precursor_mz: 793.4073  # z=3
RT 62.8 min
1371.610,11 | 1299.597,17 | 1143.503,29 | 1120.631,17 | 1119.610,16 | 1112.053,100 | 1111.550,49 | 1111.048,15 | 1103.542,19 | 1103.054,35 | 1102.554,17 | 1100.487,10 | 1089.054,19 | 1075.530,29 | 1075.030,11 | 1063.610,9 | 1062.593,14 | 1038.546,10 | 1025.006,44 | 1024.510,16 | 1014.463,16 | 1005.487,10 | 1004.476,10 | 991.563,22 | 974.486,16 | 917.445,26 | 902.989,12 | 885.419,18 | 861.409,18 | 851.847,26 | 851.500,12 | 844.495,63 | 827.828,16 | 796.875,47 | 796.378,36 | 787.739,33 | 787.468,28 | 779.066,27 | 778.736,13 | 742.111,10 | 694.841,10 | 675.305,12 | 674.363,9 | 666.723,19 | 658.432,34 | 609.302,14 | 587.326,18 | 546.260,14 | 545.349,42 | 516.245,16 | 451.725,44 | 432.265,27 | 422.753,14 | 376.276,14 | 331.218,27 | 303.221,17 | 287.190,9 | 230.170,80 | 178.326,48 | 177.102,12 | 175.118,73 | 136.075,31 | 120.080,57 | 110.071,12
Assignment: [TMT6plex]-TTLLEGFAGVEEAREQNER (0.99)
Modifications: a TMT 6/10/11-plex tag on the N-terminus; Chemical formula: C98[13C]4H165N28[15N]O36; Monoisotopic mass: 2377.2077 Da; Intensity explained: 55%; Cleavages seen: 14 of 18; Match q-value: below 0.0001; Protein match: Nuclear pore complex protein Nup214 (NUP214, P35658); Position in protein: 770-788; Organism: Homo sapiens; Precursor neutral mass: 2377.200 Da
Identified fragments: 175.118 is y1 | 546.260 is y4 | 675.305 is y5 | 451.725 is y7^2 | 516.245 is y8^2 | 796.378 is y14^2 | 917.445 is y16^2 | 1024.510 is y18^2 | 331.218 is b1 | 432.265 is b2 | 545.349 is b3 | 658.432 is b4 | 787.468 is b5 | 844.495 is b6 | 991.563 is b7 | 1062.593 is b8 | 1119.610 is b9 | 1102.554 is b18^2 | 885.419 is y7-NH3 | 1014.463 is y8-NH3 | 1143.503 is y9-NH3 | 1299.597 is y11-NH3 | 303.221 is a1 | 787.739 is parent-NH3^3 | 120.080 is F immonium | 230.170 is cleaved tag | 796.875 is y14^2+i | 1103.054 is b18^2+i

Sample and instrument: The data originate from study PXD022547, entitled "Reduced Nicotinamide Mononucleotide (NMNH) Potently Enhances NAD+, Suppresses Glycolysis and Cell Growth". Sampled organism(s): Homo sapiens. Sample conditions: material: cultured cells. Protease: trypsin. Instrument = Orbitrap Fusion Lumos; fragmentation = HCD.